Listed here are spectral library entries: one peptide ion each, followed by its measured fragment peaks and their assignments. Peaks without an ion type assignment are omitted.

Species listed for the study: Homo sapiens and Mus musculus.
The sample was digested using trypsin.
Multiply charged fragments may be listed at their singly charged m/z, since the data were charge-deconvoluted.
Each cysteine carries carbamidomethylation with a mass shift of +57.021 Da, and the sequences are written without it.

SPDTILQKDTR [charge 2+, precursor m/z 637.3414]
101.071 / 126 imm Q; 157.096 / 140 a2; 175.118 / 351 y1; 185.092 / 54 b2; 276.164 / 999 y2; 300.117 / 96 b3; 383.159 / 160 b4-18; 401.163 / 220 b4; 487.784 / 86 y8^2+; 496.236 / 106 b5-18;
514.250 / 98 b5; 519.290 / 52 y4; 647.339 / 193 y5; 760.425 / 549 y6; 873.504 / 170 y7; 998.513 / 259 b9; 1089.583 / 300 y9; 1186.634 / 277 y10
Estimated confidence: 99%